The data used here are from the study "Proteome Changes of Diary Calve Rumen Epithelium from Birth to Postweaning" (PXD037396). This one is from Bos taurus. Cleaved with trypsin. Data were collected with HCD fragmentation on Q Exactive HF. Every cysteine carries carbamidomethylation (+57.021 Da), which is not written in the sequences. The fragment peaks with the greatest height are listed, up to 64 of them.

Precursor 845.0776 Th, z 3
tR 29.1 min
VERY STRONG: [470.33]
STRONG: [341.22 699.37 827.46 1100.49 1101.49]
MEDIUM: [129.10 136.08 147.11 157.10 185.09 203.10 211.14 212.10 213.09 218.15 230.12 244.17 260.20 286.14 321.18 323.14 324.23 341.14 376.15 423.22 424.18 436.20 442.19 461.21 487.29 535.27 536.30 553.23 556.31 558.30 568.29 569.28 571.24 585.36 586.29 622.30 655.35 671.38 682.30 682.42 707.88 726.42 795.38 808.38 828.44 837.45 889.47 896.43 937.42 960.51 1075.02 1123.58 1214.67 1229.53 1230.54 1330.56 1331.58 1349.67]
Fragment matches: 147.11 y1 +K; 244.17 y2 +P; 341.22 y3 +P; 556.31 y6 +AGS; 726.42 y8 +GL; 889.47 y9 +Y; 960.51 y10 +A; 1123.58 y11 +Y; 1349.67 y13 +PE; 1075.02 y19++; 157.10 b2 +VG; 286.14 b3 +E; 682.30 b6 +VCH; 795.38 b7 +I; 896.43 b8 +T; 129.10 a2; 461.21 int(PEYA); 136.08 immonium Y
Proposed peptide: VGEVCHITCKPEYAYGLAGSPPK, near certain, 99%
Modifications: only the fixed ones
Theoretical neutral mass: 2532.2141 Da
Share of listed intensity explained: 26%
Backbone bonds with an ion: 15 of 22
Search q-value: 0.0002
Organism: Bos taurus
Looks chimeric with: ETQTEYEWSVDSSK (2+), giving 321.18 y3; 436.20 y4; 535.27 y5; 622.30 y6; 808.38 y7; 937.42 y8; 1100.49 y9; 1229.53 y10